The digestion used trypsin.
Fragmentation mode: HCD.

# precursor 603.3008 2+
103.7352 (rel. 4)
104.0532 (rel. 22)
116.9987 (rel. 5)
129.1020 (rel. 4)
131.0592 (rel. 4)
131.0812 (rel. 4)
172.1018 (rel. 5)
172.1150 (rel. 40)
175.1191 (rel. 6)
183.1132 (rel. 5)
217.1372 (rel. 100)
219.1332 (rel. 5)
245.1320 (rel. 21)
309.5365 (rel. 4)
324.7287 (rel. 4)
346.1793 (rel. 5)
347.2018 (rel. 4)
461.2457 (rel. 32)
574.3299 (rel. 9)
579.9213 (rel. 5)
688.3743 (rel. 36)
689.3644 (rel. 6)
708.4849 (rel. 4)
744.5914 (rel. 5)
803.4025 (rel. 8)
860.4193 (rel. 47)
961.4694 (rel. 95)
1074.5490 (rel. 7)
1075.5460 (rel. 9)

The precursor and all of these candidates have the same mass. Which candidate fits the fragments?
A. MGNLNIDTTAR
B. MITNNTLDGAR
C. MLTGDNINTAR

It's C: MLTGDNINTAR. Matches (b and y ions) = 3 for A, 6 for B and 11 for C.

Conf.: 99%
Assigned peaks:
- 104.0532: imm(M)
- 175.1191: y1
- 217.1372: a2
- 245.1320: b2
- 346.1793: b3
- 347.2018: y3
- 461.2457: y4
- 574.3299: y5
- 688.3743: y6
- 803.4025: y7
- 860.4193: y8
- 961.4694: y9
- 1074.5490: y10
- 1075.5460: y10 isotope